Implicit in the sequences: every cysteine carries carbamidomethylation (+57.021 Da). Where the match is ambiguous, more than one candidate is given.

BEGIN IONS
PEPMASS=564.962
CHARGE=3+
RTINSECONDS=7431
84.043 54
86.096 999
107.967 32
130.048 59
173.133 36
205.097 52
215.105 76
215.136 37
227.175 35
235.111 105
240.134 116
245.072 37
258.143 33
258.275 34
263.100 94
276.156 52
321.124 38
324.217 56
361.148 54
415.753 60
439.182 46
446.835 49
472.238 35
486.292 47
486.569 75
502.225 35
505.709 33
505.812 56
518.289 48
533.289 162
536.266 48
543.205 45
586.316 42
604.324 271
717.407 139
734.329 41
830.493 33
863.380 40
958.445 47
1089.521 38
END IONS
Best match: DFGSLVDELLAGSIEK (probable, 90%)
Formula: C75H121N17O27
Calculated mass: 1691.8618 Da
Protein match: ABC-type dipeptide/oligopeptide/nickel transport system, substrate binding protein (dppA, I3R7C1)
Organism: Haloferax mediterranei
Neutral mass: 1691.864 Da
Peak assignments:
m/z 276.16: y2
m/z 533.29: y5
m/z 604.32: y6
m/z 717.41: y7
m/z 830.49: y8
m/z 415.75: y8^2+
m/z 263.10: b2
m/z 734.33: b7
m/z 863.38: b8
m/z 1089.52: b10
m/z 258.14: y2-H2O
m/z 586.32: y6-H2O
m/z 502.23: b5-H2O
m/z 958.45: b9-H2O
m/z 235.11: a2
m/z 205.10: int. FG
m/z 227.18: int. LL
m/z 84.04: immonium E-H2O
m/z 86.10: immonium L/I

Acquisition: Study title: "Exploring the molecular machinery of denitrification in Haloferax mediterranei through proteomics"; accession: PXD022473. Sample source (organism): Haloferax mediterranei ATCC 33500. Recorded for this sample: strain: R-4 (ATCC 33500); material: membrane fraction (detergent micelles); genotype: wild type; treatment: anaerobic with 50 mM nitrate (denitrifying); time: 6 days anaerobic incubation; medium: 20% salt water with 0.5% yeast extract; extract: Triton X-100 solubilised membrane proteins; method: reversed-phase peptide LC, positive ESI QTOF, Auto MS/MS. The sample was digested using trypsin. MS/MS fragmentation: CID.